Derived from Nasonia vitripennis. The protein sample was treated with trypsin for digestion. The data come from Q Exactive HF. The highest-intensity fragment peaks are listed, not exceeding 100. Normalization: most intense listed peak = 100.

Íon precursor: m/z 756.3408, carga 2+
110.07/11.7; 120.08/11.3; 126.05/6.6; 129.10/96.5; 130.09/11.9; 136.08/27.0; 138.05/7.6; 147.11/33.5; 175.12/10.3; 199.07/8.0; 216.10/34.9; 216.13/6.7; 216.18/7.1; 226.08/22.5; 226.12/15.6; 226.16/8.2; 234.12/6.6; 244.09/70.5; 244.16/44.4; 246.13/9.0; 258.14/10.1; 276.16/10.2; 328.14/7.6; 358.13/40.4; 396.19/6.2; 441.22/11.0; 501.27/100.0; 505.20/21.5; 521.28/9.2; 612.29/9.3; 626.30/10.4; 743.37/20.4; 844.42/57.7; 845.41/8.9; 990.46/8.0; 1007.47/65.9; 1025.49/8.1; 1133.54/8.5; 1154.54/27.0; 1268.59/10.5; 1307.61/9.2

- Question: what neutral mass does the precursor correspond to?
  That works out to 1510.667 Da: (m/z − 1.00728) × 2.

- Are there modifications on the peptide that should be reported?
  The answer is no.

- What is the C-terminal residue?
  Lysine, i.e. K.

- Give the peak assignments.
  147.11 (y1); 276.16 (y2); 501.27 (y4); 743.37 (y6); 844.42 (y7); 1007.47 (y8); 1154.54 (y9); 1268.59 (y10); 244.09 (b2); 358.13 (b3); 505.20 (b4); 129.10 (y1-H2O); 130.09 (y1-NH3); 258.14 (y2-H2O); 612.29 (y5-NH3); 990.46 (y8-NH3); 226.08 (b2-H2O); 216.10 (a2); 226.12 (int(QP)); 120.08 (imm. F); 136.08 (imm. Y)

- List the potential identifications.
  1. NENFYTNQPQEK: very high, 99%

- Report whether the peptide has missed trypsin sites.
  None.

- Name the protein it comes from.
  Zyxin (100114327, A0A7M7IQT0), residues 213 to 224.